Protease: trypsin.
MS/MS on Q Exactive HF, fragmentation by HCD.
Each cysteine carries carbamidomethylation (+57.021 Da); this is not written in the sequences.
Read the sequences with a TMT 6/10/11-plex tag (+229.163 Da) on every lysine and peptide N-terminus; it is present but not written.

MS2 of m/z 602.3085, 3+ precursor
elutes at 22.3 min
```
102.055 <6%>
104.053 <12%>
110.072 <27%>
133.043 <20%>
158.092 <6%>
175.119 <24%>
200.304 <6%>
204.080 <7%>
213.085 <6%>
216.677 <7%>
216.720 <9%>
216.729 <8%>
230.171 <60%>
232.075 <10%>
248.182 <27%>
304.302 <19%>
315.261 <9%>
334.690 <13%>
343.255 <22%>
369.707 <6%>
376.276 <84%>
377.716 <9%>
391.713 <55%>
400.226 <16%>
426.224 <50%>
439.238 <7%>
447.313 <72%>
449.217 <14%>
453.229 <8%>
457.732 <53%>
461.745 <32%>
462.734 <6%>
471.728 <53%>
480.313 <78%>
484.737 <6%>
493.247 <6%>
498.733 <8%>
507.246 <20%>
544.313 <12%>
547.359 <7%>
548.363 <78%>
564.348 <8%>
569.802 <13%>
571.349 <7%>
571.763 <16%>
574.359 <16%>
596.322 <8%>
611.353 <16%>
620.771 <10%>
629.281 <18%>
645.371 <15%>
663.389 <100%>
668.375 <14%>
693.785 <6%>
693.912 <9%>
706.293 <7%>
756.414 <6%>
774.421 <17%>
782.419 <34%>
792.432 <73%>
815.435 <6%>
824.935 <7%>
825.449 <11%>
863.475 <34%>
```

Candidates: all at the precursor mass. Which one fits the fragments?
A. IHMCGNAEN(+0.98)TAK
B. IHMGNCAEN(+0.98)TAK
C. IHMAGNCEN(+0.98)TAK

IHMGNCAEN(+0.98)TAK, labeled B. Count of matched b and y ions: 13 for A, 17 for B and 11 for C.

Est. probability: 99%
Peak identities:
376.276 → y1
447.313 → y2
548.363 → y3
663.389 → y4
792.432 → y5
863.475 → y6
343.255 → b1
480.313 → b2
611.353 → b3
668.375 → b4
334.690 → b4²⁺
782.419 → b5
391.713 → b5²⁺
471.728 → b6²⁺
507.246 → b7²⁺
571.763 → b8²⁺
629.281 → b9²⁺
645.371 → y4-H2O
774.421 → y5-H2O
498.733 → b7-NH3²⁺
620.771 → b9-NH3²⁺
315.261 → a1
204.080 → int(CA-CO)
232.075 → int(CA)
102.055 → immonium E
104.053 → immonium M
110.072 → immonium H
133.043 → immonium C(cam)
230.171 → tag ion